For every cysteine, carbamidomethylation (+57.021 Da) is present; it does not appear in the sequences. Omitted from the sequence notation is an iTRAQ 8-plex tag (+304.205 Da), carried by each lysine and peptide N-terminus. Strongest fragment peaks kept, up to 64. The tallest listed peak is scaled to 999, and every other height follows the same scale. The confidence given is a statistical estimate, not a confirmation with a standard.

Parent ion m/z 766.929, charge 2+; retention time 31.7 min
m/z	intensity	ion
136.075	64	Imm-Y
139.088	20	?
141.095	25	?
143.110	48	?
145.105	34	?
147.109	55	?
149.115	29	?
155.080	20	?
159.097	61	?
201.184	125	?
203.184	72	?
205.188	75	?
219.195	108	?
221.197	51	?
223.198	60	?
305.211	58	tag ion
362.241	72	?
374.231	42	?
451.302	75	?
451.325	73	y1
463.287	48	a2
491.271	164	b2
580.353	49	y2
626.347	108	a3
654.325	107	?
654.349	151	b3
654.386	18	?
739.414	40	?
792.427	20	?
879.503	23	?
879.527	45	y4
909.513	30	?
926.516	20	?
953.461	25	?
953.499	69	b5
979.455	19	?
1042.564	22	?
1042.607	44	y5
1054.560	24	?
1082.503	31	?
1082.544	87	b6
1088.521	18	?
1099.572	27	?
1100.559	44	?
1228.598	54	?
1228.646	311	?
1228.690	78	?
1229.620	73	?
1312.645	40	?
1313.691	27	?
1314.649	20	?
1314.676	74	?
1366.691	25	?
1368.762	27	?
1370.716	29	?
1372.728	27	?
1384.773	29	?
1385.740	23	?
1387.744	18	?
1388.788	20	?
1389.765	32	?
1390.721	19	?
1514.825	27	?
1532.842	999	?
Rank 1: GEYIWEK
ID confidence: 80%
Neutral mass: 1531.843 Da

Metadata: The material is from Felis catus. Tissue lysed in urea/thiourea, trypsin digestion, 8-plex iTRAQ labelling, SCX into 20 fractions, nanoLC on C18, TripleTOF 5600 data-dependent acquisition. The protease here was trypsin. MS/MS acquired on TripleTOF 5600.